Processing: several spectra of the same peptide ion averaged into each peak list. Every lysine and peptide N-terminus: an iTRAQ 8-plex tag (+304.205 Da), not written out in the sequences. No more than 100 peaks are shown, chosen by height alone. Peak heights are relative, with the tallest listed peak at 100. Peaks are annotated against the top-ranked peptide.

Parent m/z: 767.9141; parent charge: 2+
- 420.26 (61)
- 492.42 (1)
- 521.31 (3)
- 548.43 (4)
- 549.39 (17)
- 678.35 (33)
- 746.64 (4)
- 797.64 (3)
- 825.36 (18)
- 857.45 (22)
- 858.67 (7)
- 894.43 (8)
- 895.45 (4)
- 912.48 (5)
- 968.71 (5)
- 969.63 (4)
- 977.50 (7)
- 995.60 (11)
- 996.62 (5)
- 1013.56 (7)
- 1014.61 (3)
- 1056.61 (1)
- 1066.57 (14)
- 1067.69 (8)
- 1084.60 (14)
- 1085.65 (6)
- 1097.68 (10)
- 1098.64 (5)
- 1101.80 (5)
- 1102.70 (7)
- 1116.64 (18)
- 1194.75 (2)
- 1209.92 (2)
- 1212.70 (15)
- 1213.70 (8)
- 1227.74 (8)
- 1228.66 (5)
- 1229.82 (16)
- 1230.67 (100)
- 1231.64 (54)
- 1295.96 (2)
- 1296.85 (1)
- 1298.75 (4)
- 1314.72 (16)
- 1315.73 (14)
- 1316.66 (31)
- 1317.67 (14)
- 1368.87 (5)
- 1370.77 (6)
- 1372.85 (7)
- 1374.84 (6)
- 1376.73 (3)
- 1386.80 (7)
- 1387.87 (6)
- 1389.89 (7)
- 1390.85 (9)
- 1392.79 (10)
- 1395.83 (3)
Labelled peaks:
m/z 857.45: y5
m/z 420.26: b1 +D
m/z 549.39: b2 +E
m/z 678.35: b3 +E
m/z 825.36: b4 +F
m/z 912.48: b5 +S
m/z 1013.56: b6 +T
m/z 1084.60: b7 +A
m/z 1097.68: y7-H2O
m/z 894.43: b5-H2O
m/z 995.60: b6-H2O
m/z 1066.57: b7-H2O
m/z 521.31: a2
m/z 895.45: b5-H2O M+1
m/z 996.62: b6-H2O M+1
m/z 1014.61: b6 M+1
m/z 1067.69: b7-H2O M+1
m/z 1085.65: b7 M+1
Interpretation: DEEFSTAK (99%)
Modified residues: only the fixed ones
Molecular formula: C53[13C]14H107N15[15N]2O23
Source protein: Lipoxygenase 2, chloroplastic (LOX2, P38418)
Residues: 300-307
Species: Arabidopsis thaliana
Residues whose order the peaks leave open: none

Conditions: The specimen is from Arabidopsis thaliana. Fragment ions were generated by CID. Fragments were measured at unit resolution, so match them within 0.5 m/z.